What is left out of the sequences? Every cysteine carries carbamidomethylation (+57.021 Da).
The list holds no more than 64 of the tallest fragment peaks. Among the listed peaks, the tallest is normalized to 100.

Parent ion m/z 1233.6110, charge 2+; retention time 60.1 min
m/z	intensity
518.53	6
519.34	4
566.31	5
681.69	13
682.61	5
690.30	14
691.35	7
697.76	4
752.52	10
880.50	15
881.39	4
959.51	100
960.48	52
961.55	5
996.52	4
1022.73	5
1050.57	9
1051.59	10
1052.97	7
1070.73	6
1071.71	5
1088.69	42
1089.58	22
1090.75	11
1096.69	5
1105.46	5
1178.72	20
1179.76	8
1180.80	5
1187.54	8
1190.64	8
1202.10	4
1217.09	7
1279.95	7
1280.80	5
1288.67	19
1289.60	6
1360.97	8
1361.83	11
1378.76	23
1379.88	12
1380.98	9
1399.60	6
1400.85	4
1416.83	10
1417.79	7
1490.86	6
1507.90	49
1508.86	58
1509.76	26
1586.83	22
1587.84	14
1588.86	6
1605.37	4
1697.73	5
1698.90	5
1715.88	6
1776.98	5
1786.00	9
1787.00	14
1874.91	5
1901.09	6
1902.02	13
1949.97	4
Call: MHALIDAQGLQTVEPGDGDMVLR (almost certain, 99%)
Mass error: +1.3 ppm
Explained intensity: 67%
Bond coverage: 11 of 22
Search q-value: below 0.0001
Observed mass: 2465.207 Da
Peak identities: 959.51 = y9 | 960.48 = y9 isotope | 1507.90 = b14 | 1088.69 = y10 | 1378.76 = b13 | 1089.58 = y10 isotope | 1586.83 = y15 | 1178.72 = b11 | 1288.67 = y12 | 880.50 = b8 | 690.30 = y6 | 681.69 = b6 or b13-NH3++ | 1379.88 = b13 isotope | 1361.83 = b13-NH3 | 1416.83 = y13 | 752.52 = b7 | 1050.57 = b10 | 1786.00 = y17 | 1179.76 = b11 isotope | 1187.54 = y11 | 691.35 = y6 isotope | 1417.79 = y13 isotope | 1279.95 = b12 | 518.53 = y4 | 1901.09 = y18 | 1289.60 = y12 isotope | 1490.86 = b14-NH3 | 1399.60 = y13-NH3 | 1776.98 = b17 | 1698.90 = y16-NH3 isotope | 1280.80 = b12 isotope | 1022.73 = a10 | 1697.73 = y16-NH3 | 566.31 = b5 | 881.39 = b8 isotope

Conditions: Taxonomy: Cutibacterium granulosum DSM 20700. Digestion was done with trypsin. Recorded with CID fragmentation (instrument: Orbitrap Fusion Lumos). Low-resolution MS/MS; allow 0.5 m/z on fragment masses.